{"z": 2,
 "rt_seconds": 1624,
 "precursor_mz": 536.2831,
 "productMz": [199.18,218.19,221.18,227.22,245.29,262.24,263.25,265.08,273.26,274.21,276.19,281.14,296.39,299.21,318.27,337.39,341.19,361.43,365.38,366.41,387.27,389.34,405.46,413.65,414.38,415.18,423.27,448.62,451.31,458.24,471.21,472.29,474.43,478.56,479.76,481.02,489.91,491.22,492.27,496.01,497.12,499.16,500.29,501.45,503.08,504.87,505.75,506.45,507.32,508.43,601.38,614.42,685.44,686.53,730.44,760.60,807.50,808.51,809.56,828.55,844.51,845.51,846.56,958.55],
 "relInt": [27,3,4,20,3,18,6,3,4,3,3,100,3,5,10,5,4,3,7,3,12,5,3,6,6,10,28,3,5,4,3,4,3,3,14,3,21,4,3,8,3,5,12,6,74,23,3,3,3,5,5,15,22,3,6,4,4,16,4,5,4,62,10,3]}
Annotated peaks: y3 = 337.39 | y4 = 451.31 | y5 = 614.42 | y6 = 685.44 | y7 = 845.51 | y7++ = 423.27 | y8 = 958.55 | y8++ = 479.76 | b2 = 227.22 | b3 = 387.27 | b4 = 458.24 | a2 = 199.18 | y6 iso1 = 686.53 | y7 iso1 = 846.56
Rank 1: ILC(cam)AYNSPK(+6) (99%)
Modifications: carbamidomethylation on C3 and a heavy SILAC label on K9
Elemental formula: C41[13C]6H76N12O14S
Monoisotopic mass: 1070.5526 Da
Share of listed intensity explained: 34%
Bond coverage: 6 of 8
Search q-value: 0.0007
Protein match: Squalene epoxidase ERG1 (ERG1, P32476)
Residues: 270-278
Neutral mass: 1070.552 Da
Residues whose order the peaks leave open: S7-K9

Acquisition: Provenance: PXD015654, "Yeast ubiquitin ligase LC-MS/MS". The sample analysed here came from Saccharomyces cerevisiae. The study screens for substrates of the yeast ubiquitin ligase Hrt3 (F-box subunit of the SCF complex) by combining SILAC quantitative proteomics with Hrt3 overexpression and knockout. Light- and heavy-labelled cultures are mixed, and ubiquitin conjugates or total lysates are separated by SDS-PAGE into gel slices for LC-MS/MS. The sample: material: cells; medium: synthetic complete medium (SILAC light/heavy); time: early logarithmic phase. Protease used: trypsin. Spectra were acquired by CID fragmentation; the instrument was LTQ Orbitrap Velos. Fragments were measured at unit resolution, so match them within 0.5 m/z.